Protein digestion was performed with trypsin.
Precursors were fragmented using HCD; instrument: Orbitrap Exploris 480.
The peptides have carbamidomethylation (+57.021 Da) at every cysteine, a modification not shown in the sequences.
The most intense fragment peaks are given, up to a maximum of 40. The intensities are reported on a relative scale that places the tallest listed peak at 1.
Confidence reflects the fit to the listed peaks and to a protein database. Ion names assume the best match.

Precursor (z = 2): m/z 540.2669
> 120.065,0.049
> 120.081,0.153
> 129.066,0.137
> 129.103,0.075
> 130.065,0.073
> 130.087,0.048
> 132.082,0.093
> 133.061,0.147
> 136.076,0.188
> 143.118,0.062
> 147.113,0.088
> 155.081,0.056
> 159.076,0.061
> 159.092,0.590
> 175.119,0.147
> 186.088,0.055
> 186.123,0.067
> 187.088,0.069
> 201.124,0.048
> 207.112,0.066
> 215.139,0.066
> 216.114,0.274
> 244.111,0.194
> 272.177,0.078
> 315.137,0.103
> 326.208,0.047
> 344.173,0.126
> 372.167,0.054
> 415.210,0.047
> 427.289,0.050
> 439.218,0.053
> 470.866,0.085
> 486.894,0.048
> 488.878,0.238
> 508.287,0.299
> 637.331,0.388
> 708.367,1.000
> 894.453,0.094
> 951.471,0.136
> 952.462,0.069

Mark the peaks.
708.367 y6; 159.092 immonium W; 637.331 y5; 508.287 y4; 216.114 internal GW-28; 244.111 internal GW; 136.076 immonium Y; 175.119 y1; 129.066 b2; 951.471 y8; 344.173 a4; 894.453 y7; 186.088 b3; 372.167 b4; 439.218 y7-17^2+

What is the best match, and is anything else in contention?
GAGWAEGYLR
Certainty: firm

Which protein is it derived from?
Cadherin-related family member 2 (CDHR2, Q9BYE9), residues 750 to 759.

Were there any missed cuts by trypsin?
None were missed.